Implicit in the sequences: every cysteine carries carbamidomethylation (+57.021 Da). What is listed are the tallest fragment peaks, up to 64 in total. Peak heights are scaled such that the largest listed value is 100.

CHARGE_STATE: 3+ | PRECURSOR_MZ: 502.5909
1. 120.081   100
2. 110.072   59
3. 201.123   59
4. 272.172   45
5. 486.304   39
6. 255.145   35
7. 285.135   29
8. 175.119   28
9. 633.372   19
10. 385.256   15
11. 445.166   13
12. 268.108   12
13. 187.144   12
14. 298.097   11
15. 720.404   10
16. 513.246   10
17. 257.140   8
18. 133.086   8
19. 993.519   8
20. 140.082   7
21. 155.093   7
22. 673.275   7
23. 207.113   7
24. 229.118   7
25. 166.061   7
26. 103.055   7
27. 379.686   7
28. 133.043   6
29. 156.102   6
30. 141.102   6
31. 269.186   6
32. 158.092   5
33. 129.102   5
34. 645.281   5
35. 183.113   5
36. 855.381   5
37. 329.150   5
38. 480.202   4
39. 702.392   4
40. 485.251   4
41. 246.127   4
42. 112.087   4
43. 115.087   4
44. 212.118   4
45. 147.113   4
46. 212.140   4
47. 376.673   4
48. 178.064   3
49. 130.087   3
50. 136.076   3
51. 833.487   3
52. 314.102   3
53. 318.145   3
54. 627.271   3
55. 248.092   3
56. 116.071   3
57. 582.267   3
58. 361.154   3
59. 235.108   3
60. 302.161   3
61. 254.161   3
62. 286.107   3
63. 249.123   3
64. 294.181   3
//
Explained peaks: 110.072 [H immonium], 112.087 [R-NH3 immonium], 120.081 [F immonium], 133.043 [C(cam) immonium], 158.092 [y1-NH3+], 175.119 [y1+], 201.123 [a2+], 207.113 [SF-CO internal], 229.118 [b2+], 235.108 [SF internal], 249.123 [FT internal], 254.161 [y2-H2O+], 255.145 [y2-NH3+], 257.140 [FH-CO internal], 272.172 [y2+], 285.135 [FH internal], 298.097 [HC internal], 361.154 [CLS internal], 385.256 [y3+], 445.166 [FHC internal], 485.251 [a4+], 486.304 [y4+], 513.246 [b4+], 633.372 [y5+], 645.281 [a5+], 673.275 [b5+], 702.392 [y6-H2O+], 720.404 [y6+], 833.487 [y7+], 855.381 [b7-H2O+], 993.519 [y8+]
Possible sequences:
#1 DLFHCLSFTIPR (firm)
Modified residues: only the fixed ones | Monoisotopic mass: 1504.7497 Da | Error: +0.8 ppm | Bond coverage: 9 of 11 | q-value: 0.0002

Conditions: The sample derives from Rattus norvegicus. Experimental condition: method: nanoLC-MS/MS, data-dependent acquisition, label-free. Enzyme used for proteolysis: trypsin.